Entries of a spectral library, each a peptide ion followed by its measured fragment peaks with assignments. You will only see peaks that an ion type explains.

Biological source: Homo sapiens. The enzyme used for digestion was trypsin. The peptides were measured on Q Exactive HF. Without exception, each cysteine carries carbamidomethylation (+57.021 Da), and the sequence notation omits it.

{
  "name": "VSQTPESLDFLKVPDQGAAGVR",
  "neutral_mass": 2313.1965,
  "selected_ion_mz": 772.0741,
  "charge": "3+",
  "peaks": {"870.445": [999, "y(9)"], "950.004": [450, "y(18)^2"], "969.515": [310, "y(10)"], "1097.610": [254, "y(11)"], "120.081": [239, "immonium F"], "658.366": [231, "y(7)"], "175.119": [221, "y(1)"], "1000.534": [155, "y(19)^2"], "1210.694": [141, "y(12)"], "297.157": [134, "b(3)-18"], "187.108": [115, "b(2)"], "542.245": [113, "internal PESLD"], "169.098": [95, "b(2)-18"], "299.136": [93, "internal SQT-18"], "228.135": [90, "internal AGV"], "435.728": [89, "y(9)^2"], "416.212": [86, "b(4)"], "884.443": [85, "b(16)-17^2"], "159.113": [83, "a(2)"], "948.472": [79, "b(18)-17^2"], "317.147": [76, "internal SQT"], "398.206": [74, "b(4)-18"]}
}
Confidence: confident, 99%

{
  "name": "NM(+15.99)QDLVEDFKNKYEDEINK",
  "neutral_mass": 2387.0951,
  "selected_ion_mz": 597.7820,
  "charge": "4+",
  "peaks": {"129.102": [999, "y(1)-18"], "120.081": [979, "immonium F"], "136.076": [703, "immonium Y"], "147.113": [337, "y(1)"], "261.157": [321, "y(2)"], "244.130": [269, "y(2)-17"], "836.397": [269, "y(13)^2"], "262.086": [187, "b(2)"], "130.086": [185, "y(1)-17"], "910.419": [172, "y(7)"], "476.578": [159, "y(11)^3"], "714.366": [149, "y(11)^2"], "505.170": [147, "b(4)"], "771.879": [147, "y(12)^2"], "747.357": [143, "y(6)"], "885.931": [136, "y(14)^2"], "1152.554": [123, "y(9)"], "198.088": [121, "b(2)-64"], "827.389": [118, "y(13)-18^2"], "374.242": [106, "y(3)"], "640.830": [102, "y(10)^2"], "503.292": [92, "y(4)"], "243.142": [81, "y(4)-18^2"], "1038.516": [79, "y(8)"], "391.199": [68, "internal DFK"], "569.272": [67, "y(18)^4"], "590.961": [64, "y(14)^3"], "763.364": [61, "y(12)-17^2"]}
}
Confidence: confident, 99%